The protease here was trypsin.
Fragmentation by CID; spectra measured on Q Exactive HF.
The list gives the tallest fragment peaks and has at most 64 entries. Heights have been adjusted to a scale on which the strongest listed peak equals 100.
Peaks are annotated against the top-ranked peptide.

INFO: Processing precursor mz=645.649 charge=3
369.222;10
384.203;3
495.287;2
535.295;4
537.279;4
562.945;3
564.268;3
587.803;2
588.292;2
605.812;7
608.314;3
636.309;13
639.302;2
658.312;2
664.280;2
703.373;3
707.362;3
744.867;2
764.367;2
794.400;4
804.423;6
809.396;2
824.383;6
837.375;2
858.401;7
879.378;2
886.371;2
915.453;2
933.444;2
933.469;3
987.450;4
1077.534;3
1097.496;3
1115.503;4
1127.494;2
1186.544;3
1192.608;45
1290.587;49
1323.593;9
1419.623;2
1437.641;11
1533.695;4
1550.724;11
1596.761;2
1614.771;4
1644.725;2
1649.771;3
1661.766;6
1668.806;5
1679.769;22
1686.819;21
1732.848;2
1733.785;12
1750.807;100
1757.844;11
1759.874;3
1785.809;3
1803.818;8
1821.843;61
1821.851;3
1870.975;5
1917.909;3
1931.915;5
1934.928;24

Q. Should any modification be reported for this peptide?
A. Yes, the peptide bears oxidation on M12.

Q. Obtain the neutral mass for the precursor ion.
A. 1933.925 Da, calculated as (m/z − 1.00728) × 3.

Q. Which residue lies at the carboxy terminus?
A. K = lysine.

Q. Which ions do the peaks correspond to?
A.
m/z 495.287: y4
m/z 858.401: y7
m/z 987.450: y8
m/z 1115.503: y9
m/z 1186.544: y10
m/z 1323.593: y11
m/z 1437.641: y12
m/z 1550.724: y13
m/z 1679.769: y14
m/z 1750.807: y15
m/z 1821.843: y16
m/z 1077.534: b10
m/z 794.400: y7-CH4SO
m/z 1097.496: y9-H2O
m/z 1419.623: y12-H2O
m/z 1533.695: y13-NH3
m/z 1661.766: y14-H2O
m/z 1733.785: y15-NH3
m/z 1757.844: y16-CH4SO
m/z 1803.818: y16-H2O
m/z 1934.928: prec

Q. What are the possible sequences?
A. LAAELNHAQESM(ox)EGYKK
Posterior probability: 0.99

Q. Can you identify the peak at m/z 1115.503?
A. m/z 1115.503: y9, the last 9 residues (QESMEGYKK), charge 1+.

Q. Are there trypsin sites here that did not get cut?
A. Missed after K16; count 1.

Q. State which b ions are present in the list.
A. b10.

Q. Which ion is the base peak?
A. It is y15 at m/z 1750.807: the last 15 residues (AELNHAQESMEGYKK), charge 1+.